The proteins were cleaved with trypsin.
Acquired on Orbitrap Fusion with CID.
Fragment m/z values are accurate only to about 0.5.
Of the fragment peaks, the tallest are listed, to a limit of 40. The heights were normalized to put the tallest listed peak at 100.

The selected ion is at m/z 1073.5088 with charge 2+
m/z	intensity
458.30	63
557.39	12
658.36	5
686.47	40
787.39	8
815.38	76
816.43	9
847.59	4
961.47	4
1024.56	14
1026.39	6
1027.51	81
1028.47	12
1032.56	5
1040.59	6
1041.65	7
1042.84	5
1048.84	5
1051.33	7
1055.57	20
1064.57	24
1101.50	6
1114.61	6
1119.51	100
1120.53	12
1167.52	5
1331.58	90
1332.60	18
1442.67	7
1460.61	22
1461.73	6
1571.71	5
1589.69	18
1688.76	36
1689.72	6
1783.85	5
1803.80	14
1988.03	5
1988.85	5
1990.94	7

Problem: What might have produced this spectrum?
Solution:
* [+229.1629]-LDVEEPDSANSSFYSTR, confident, 99%

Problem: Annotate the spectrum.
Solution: {"458.30": "b(2)", "557.39": "b(3)", "658.36": "a(4)", "686.47": "b(4)", "787.39": "a(5)", "815.38": "b(5)", "816.43": "b(5) isotope", "847.59": "y(7)", "961.47": "y(8)", "1027.51": "b(7)", "1028.47": "b(7) isotope", "1032.56": "y(9)", "1064.57": "parent-H2O++", "1101.50": "y(10)-H2O", "1114.61": "b(8)", "1119.51": "y(10)", "1120.53": "y(10) isotope", "1167.52": "b(9)-H2O", "1331.58": "y(12)", "1332.60": "y(12) isotope", "1442.67": "y(13)-H2O", "1460.61": "y(13)", "1461.73": "y(13) isotope", "1571.71": "y(14)-H2O", "1589.69": "y(14)", "1688.76": "y(15)", "1689.72": "y(15) isotope", "1783.85": "b(14)", "1803.80": "y(16)"}

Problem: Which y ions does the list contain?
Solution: y7, y8, y9, y10, y12, y13, y14, y15 and y16.

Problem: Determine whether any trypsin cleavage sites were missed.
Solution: None present.

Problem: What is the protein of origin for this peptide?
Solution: Nuclear mitotic apparatus protein 1 (NUMA1, Q14980), residues 1823 to 1839.